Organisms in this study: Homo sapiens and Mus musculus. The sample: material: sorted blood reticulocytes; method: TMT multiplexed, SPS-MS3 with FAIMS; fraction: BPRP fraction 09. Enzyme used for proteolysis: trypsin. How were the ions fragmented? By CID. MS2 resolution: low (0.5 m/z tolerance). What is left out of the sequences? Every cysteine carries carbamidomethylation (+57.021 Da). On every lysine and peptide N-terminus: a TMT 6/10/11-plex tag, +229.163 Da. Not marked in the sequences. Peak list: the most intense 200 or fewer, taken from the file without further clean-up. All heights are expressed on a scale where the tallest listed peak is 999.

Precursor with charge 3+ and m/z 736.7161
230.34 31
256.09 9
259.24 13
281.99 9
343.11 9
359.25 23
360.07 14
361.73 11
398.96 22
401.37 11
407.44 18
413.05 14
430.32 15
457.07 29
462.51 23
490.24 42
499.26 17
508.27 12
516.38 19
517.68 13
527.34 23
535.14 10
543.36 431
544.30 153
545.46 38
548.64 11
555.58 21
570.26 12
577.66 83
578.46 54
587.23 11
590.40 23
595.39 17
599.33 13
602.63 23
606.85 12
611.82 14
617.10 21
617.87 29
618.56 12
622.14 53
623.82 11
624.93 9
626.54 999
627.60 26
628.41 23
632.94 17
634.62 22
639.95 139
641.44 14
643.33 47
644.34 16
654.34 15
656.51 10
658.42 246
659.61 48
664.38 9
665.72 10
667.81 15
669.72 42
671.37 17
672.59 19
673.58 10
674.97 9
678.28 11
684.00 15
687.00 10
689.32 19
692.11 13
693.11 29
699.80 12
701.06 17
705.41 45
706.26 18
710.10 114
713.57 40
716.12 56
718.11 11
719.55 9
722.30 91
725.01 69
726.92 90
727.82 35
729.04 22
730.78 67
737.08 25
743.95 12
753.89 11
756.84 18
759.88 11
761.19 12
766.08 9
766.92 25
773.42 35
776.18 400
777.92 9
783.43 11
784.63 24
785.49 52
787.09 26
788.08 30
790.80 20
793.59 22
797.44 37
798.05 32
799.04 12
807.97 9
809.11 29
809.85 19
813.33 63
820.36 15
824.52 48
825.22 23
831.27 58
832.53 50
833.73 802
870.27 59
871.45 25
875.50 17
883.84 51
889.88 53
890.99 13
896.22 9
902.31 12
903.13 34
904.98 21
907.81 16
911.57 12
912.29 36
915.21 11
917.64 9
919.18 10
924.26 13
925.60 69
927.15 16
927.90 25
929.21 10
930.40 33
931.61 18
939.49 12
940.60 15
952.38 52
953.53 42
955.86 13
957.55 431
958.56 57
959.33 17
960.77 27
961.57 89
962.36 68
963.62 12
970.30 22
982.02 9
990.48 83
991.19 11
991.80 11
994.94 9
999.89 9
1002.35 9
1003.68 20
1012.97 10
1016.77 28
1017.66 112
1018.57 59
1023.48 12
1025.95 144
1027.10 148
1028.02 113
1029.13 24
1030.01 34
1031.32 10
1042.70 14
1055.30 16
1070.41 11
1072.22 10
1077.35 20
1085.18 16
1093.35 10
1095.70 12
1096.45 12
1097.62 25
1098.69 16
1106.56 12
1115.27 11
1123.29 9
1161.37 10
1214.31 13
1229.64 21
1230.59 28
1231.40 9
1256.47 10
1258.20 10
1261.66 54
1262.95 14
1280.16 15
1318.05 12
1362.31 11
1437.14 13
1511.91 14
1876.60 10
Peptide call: GTGVVTSVPSDSPDDLAALR with a sodium ion in place of a proton (+21.982 Da) (unlocalised)
Conf.: more likely than not, 70%
Alternatives: GTGVVTSVPSDSPDDIAALR with a sodium ion in place of a proton (+21.982 Da); the site is not settled - less likely, 15%
These differ only by I and L, which have the same mass.
Neutral mass: 2207.126 Da
Assigned peaks, assuming the first:
- y3 +ALR, 359.25
- y5 +LA, 543.36
- y6 +D, 658.42
- y7 +D, 773.42
- y9 +SP, 957.55
- y12^2+ +PSD[Cation:Na], 639.95
- y19^2+, 961.57
- b5, 643.33
- b11^2+, 626.54
- b14^2+ +SPD, 776.18
- b15^2+ +D, 833.73
- b17^2+ +LA, 925.60
- b19^2+ +AL, 1017.66
- b14-H2O^2+, 766.92
- b5 isotope, 644.34
- y6 isotope, 659.61
- y9 isotope, 958.56